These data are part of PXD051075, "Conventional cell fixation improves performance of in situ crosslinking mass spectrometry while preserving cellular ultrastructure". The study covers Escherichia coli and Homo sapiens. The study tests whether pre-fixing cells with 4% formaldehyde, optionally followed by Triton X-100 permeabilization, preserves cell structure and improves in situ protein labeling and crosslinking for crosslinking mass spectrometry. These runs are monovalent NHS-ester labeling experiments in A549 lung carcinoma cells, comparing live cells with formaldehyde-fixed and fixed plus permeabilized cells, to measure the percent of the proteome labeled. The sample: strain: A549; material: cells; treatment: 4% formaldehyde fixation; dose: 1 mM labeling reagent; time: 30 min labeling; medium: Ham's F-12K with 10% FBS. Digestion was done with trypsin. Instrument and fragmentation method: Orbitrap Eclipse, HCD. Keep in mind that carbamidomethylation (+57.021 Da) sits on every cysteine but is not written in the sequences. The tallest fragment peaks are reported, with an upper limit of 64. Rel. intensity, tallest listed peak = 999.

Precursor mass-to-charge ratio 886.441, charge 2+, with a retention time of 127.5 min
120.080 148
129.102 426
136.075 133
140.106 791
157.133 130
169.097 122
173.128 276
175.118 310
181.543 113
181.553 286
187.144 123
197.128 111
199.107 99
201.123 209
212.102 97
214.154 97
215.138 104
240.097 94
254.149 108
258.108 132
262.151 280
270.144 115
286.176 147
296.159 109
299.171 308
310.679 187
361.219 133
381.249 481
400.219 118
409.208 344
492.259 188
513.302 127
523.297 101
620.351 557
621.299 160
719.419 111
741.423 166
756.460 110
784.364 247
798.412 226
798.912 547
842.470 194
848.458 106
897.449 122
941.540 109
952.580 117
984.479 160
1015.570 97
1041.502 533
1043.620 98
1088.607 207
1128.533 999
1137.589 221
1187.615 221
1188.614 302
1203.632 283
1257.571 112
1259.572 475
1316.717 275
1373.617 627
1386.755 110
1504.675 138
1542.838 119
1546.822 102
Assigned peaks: 175.118 (y1) | 262.151 (y2) | 361.219 (y3) | 492.259 (y4) | 621.299 (y5) | 784.364 (y6) | 897.449 (y7) | 984.479 (y8) | 1041.502 (y9) | 1128.533 (y10) | 1259.572 (y11) | 1373.617 (y12) | 215.138 (b2) | 513.302 (b4) | 197.128 (b2-H2O) | 381.249 (b3-H2O) | 187.144 (a2) | 400.219 (TK[Propionyl]N internal) | 136.075 (immonium Y)
Best hit: LTK[Propionyl]NMSGSLYEMVSR - 90%
Elemental formula: C75H126N20O25S2 | Matched intensity: 38% | Bond coverage: 13 of 14 | Protein match: FACT complex subunit SSRP1 (SSRP1, Q08945) | Residues: 302-316 | Organism: Homo sapiens | Measured neutral mass: 1770.867 Da | Order not shown by the fragments: L1-T2